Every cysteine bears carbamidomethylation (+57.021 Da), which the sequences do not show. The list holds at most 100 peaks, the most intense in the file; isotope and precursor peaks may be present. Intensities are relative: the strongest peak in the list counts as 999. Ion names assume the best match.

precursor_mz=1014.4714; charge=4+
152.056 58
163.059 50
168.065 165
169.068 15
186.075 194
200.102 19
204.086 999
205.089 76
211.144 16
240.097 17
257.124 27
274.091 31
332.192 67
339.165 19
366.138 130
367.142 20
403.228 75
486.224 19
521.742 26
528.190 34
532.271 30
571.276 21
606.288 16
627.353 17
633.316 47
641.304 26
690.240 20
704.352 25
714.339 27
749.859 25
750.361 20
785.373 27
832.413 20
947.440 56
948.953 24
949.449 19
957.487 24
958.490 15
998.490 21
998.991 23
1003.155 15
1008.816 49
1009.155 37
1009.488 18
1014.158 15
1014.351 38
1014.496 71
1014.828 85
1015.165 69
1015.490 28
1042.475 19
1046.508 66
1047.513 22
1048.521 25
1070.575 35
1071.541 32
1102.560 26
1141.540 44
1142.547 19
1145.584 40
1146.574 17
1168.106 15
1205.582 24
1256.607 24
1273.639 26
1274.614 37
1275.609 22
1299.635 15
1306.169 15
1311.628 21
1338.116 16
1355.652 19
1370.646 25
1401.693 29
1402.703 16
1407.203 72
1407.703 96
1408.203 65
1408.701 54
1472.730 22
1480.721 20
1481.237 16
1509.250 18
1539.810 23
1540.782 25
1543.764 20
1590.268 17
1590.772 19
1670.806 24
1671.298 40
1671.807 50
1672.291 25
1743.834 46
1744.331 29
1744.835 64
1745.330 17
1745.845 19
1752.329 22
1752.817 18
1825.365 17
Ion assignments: 1071.541 y10, 1540.782 y15, 627.353 b6, 957.487 b9 +MQA, 1070.575 b10 +L, 1539.810 b15, 1145.584 y22-NH3 2+, 168.065 oxonium HexNAc-2H2O, 186.075 oxonium HexNAc-H2O, 204.086 oxonium HexNAc, 366.138 oxonium HexHexNAc, 528.190 oxonium Hex2HexNAc, 1407.203 Y1 2+, 1670.806 Y4 2+, 200.102 internal-QA, 211.144 internal-PL, 169.068 oxonium HexNAc-2H2O iso1, 205.089 oxonium HexNAc iso1, 367.142 oxonium HexHexNAc iso1, 958.490 b9 iso1, 1407.703 Y1 2+ iso1, 1408.203 Y1 2+ iso2, 1408.701 Y1 2+ iso3, 1671.298 Y4 2+ iso1, 1671.807 Y4 2+ iso2
Peptide call: MATPLLMQALPMGALPQGPMQN[Glycan:HexNAc4Hex3Fuc1]ATK
Certainty: good, 90%
Mods: an N-glycan of composition HexNAc4Hex3Fuc1 on N22; Intensity explained: 51%; Backbone bonds with an ion: 4 of 24; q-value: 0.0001; Order not fixed by the main ion series: M1-L6, M7-A9, P11-L15, P16-K25

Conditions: Proteins were digested with trypsin. Spectra were acquired by HCD fragmentation.